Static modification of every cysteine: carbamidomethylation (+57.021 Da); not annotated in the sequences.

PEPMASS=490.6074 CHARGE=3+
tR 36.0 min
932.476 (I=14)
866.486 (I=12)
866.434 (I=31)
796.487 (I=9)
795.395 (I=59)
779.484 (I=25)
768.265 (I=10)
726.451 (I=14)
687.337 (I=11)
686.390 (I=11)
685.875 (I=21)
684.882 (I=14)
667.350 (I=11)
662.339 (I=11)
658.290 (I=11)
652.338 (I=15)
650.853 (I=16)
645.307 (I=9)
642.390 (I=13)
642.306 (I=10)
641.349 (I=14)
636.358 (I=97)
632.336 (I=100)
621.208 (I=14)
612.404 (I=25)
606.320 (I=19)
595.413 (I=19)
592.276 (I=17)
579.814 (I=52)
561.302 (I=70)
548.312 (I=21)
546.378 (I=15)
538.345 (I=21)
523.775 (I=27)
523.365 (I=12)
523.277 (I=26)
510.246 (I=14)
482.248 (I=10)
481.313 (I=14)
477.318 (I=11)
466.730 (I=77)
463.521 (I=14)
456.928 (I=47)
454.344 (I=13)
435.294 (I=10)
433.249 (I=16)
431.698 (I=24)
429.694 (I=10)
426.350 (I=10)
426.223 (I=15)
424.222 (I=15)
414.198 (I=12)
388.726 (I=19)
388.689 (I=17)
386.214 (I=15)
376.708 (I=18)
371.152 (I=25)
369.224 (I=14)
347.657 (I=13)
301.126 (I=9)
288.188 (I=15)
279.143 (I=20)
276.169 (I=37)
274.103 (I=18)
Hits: {"TPLLLHYAGLDTR": "99%"}
PTMs: none | Formula: C67H108N18O19 | Monoisotopic mass: 1468.8038 Da | Precursor error: -2.3 ppm | Intensity explained: 45% | Backbone bonds with an ion: 9 of 12 | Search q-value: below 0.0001 | Observed mass: 1468.800 Da
Explained peaks:
m/z 276.169: y2
m/z 456.928: y12+++
m/z 466.730: y8++
m/z 477.318: int. LLLH
m/z 523.277: y9++
m/z 523.775: y9++ M+1
m/z 561.302: y5
m/z 579.814: y10++
m/z 632.336: y6
m/z 636.358: y11++
m/z 684.882: y12++
m/z 795.395: y7
m/z 932.476: y8

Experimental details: Species: Flavobacterium sp. F52. The proteins underwent trypsin digestion. Data acquired on Orbitrap Fusion.